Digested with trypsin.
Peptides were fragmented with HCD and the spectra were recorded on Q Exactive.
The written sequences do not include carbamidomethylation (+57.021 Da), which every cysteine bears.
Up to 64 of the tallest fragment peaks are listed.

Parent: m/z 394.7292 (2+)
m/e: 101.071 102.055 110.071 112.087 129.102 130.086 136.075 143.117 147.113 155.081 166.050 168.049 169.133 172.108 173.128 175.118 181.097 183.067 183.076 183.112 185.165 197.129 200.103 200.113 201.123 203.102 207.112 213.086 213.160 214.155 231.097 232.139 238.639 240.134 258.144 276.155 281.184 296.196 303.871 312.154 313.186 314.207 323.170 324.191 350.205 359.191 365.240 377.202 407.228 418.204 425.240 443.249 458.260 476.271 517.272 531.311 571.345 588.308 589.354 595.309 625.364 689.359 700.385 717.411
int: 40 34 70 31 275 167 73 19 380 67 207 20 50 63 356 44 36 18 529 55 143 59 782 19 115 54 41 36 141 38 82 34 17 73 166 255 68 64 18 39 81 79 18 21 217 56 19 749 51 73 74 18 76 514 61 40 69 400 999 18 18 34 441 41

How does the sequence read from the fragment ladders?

For precursor m/z 394.7292 and charge 2+: neutral mass 787.444 Da.

y ions read from the C-terminal end; the starting point is water plus a proton (19.018):
y1 147.113: +128.095 = K
y2 276.155: +129.042 = E
y3 377.202: +101.047 = T
y4 476.271: +99.069 = V
y5 589.354: +113.083 = L/I
y6 717.411: +128.057 = Q
MH+ exceeds the last y ion by 71.04, corresponding to A

Start at 1.007 (a proton) and follow the b series from the N-terminus:
b2 200.103: +199.096 = a gap that fits A + Q (order open)
b3 313.186: +113.083 = L/I

Result: AQIVTEK, 787.444 Da (calculated). Note that the steps do not separate L from I.

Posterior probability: 99%
Peak assignments: Imm-Q (101.071), Imm-E (102.055), y1-H2O+ (129.102), y1-NH3+ (130.086), y1+ (147.113), a2+ (172.108), int. VT-CO (173.128), b2-NH3+ (183.076), int. VT-H2O (183.112), int. IV-CO (185.165), b2+ (200.103), int. VT (201.123), int. TE-CO (203.102), int. TE-H2O (213.086), int. IV (213.160), int. TE (231.097), y4++ (238.639), y2-H2O+ (258.144), y2+ (276.155), int. IVT-H2O (296.196), b3+ (313.186), int. IVT (314.207), y6-H2O++ (350.205), y3-H2O+ (359.191), y3+ (377.202), int. IVTE (443.249), y4-H2O+ (458.260), y4+ (476.271), y5-H2O+ (571.345), y5+ (589.354), y6-NH3+ (700.385), y6+ (717.411)